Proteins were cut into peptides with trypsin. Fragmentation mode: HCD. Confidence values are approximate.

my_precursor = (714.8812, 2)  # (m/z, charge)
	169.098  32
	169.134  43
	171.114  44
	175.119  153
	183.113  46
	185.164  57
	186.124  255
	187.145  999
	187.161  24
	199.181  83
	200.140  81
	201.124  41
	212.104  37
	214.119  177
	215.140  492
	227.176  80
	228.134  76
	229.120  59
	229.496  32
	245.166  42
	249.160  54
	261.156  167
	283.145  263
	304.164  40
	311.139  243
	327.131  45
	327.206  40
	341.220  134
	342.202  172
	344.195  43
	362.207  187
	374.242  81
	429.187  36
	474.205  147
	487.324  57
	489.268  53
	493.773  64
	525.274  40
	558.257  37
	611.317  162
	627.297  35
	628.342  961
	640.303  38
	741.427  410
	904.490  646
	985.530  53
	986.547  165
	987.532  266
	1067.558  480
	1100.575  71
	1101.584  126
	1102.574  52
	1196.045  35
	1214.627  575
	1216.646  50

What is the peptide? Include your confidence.
1. TIFYYIPLNER 99%

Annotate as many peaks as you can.
175.119  y1 +R
304.164  y2 +E
628.342  y5 +PLN
741.427  y6 +I
904.490  y7 +Y
1067.558  y8 +Y
1214.627  y9 +F
215.140  b2 +TI
362.207  b3 +F
525.274  b4 +Y
611.317  y5-NH3
344.195  b3-H2O
187.145  a2
200.140  internal LN-CO
228.134  internal LN
283.145  internal FY-CO
311.139  internal FY
474.205  internal FYY